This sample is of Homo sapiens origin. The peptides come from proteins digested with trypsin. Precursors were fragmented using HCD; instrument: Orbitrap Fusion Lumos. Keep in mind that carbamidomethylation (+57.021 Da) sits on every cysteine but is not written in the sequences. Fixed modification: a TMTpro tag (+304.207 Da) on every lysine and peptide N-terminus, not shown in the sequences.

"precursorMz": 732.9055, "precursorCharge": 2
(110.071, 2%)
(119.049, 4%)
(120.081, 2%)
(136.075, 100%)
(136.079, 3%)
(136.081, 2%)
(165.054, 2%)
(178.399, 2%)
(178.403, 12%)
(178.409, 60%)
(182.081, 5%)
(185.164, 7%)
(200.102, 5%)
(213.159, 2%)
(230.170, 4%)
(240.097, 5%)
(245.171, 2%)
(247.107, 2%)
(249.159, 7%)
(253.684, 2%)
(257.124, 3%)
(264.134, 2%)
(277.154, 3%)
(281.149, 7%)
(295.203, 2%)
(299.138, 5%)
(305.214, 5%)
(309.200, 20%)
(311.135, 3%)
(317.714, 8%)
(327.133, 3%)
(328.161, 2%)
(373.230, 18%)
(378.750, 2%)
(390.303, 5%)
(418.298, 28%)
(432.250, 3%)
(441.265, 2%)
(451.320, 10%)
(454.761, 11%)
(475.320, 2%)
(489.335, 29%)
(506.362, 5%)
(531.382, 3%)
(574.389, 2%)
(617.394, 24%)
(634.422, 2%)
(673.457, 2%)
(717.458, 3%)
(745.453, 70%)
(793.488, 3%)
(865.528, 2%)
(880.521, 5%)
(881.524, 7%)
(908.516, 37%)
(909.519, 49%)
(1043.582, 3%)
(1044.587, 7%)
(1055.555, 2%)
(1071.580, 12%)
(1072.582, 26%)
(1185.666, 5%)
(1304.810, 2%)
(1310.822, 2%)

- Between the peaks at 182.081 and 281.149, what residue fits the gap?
  The separation is 99.068, consistent with valine (V) at residue mass 99.068.

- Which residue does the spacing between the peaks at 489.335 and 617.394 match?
  Spacing 128.059 -> glutamine (Q), residue mass 128.059.

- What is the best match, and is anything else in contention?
  LAQQYYLVY
Estimated confidence: 0.99

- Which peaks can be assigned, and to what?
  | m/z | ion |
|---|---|
| 136.075 | immonium Y |
| 745.453 | b4 |
| 908.516 | b5 |
| 489.335 | b2 |
| 418.298 | b1 |
| 617.394 | b3 |
| 1071.580 | b6 |
| 185.164 | internal LV-CO |
| 249.159 | internal YL-CO |
| 281.149 | y2 |
| 200.102 | internal AQ |
| 880.521 | a5 |
| 182.081 | y1 |
| 305.214 | whole tag |
| 299.138 | internal YY-CO |
| 390.303 | a1 |
| 277.154 | internal YL |
| 1043.582 | a6 |
| 717.458 | a4 |
| 257.124 | internal QQ |
| 327.133 | internal YY |
| 328.161 | internal AQQ |
| 213.159 | internal LV |

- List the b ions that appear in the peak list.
  b1, b2, b3, b4, b5 and b6.

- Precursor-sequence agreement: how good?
  The theoretical m/z is 732.9065, which gives an error of -1.4 ppm.